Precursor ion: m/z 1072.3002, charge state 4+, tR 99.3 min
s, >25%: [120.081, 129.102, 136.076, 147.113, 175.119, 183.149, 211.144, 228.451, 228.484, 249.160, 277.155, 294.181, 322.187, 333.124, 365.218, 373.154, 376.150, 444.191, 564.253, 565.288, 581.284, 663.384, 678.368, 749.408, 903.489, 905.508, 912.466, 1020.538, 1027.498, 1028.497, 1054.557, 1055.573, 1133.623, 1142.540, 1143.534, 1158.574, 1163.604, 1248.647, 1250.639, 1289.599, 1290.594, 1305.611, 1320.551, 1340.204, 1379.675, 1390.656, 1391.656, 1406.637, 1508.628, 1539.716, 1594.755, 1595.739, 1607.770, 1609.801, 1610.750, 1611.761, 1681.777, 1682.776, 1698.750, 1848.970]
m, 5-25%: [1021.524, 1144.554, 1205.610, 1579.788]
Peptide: LYEEVRIPYSEPMPLSFEEKPVYIQDLDEIGQLAFK
Confidence in the match: 90%
Molecular formula: C199H301N43O60S | Monoisotopic mass: 4285.1545 Da | Explained intensity: 38% | Bond coverage: 15 of 35 | Protein match: Activating signal cointegrator 1 complex subunit 3 (ASCC3, Q8N3C0) | Location: 437-472 | Precursor neutral mass: 4285.172 Da
Peak annotations:
- imm F, 120.081
- y1-H2O+, 129.102
- imm Y, 136.076
- y1+, 147.113
- a2+, 249.160
- b2+, 277.155
- y2+, 294.181
- y3+, 365.218
- y6+, 663.384
- b7+, 903.489
- y8+, 905.508
- y9+, 1020.538
- y10+, 1133.623
- b9+, 1163.604
- y11+, 1248.647
- b10+, 1250.639
- y23++, 1340.204
- b11+, 1379.675
- b23-NH3++, 1390.656
- a13+, 1579.788
- b13+, 1607.770
- y16+, 1848.970

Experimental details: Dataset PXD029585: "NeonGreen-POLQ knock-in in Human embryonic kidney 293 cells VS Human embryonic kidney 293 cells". Source species: Homo sapiens. Nuclear extracts (5 mg) immunoprecipitated with mNeonGreen-Trap magnetic agarose beads, on-bead trypsin/LysC digestion, C18 StageTip desalting; label-free nanoLC-MS/MS on Orbitrap Exploris 480. Sample conditions: strain: HEK-293T; material: nuclear extract; extract: mNeonGreen-Trap immunoprecipitation. The digesting enzyme was trypsin. Setup: Orbitrap Exploris 480, HCD.